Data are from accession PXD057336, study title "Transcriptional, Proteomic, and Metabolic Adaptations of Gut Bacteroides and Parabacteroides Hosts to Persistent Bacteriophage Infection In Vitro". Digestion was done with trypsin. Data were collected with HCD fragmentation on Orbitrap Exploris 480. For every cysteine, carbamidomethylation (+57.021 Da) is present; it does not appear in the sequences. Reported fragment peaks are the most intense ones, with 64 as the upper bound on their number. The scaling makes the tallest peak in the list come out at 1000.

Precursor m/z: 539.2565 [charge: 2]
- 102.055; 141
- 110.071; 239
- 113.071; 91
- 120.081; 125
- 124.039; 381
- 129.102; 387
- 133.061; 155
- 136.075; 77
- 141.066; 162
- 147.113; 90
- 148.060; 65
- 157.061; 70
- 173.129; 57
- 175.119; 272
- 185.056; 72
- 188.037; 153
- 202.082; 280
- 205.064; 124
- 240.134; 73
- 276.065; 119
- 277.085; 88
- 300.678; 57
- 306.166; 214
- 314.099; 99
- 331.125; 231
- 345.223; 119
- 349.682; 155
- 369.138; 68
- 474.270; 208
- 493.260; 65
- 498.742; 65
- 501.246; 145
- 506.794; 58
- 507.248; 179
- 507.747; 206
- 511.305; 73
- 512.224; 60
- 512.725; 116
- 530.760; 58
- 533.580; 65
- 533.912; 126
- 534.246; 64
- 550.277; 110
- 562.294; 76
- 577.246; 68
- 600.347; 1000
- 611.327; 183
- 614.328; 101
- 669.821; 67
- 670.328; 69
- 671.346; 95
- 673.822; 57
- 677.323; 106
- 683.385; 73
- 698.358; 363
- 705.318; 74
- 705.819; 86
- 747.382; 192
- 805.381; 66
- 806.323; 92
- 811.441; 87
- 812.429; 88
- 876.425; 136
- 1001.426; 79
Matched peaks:
* 175.119 = y(1) +R
* 600.347 = y(5)
* 300.678 = y(5)++
* 747.382 = y(6) +M[Oxidation]
* 876.425 = y(7) +E
* 202.082 = b(2) +SN
* 331.125 = b(3) +E
* 683.385 = y(6)-CH4SO
* 812.429 = y(7)-CH4SO
* 185.056 = b(2)-NH3
* 314.099 = b(3)-NH3
* 102.055 = immonium E
Assignment: SNEM[Oxidation]PSQLR
Confidence in the match: 90%
Modifications: oxidation on M4
Molecular formula: C42H72N14O17S
Theoretical neutral mass: 1076.4921 Da
Matched intensity: 30%
Observed mass: 1076.498 Da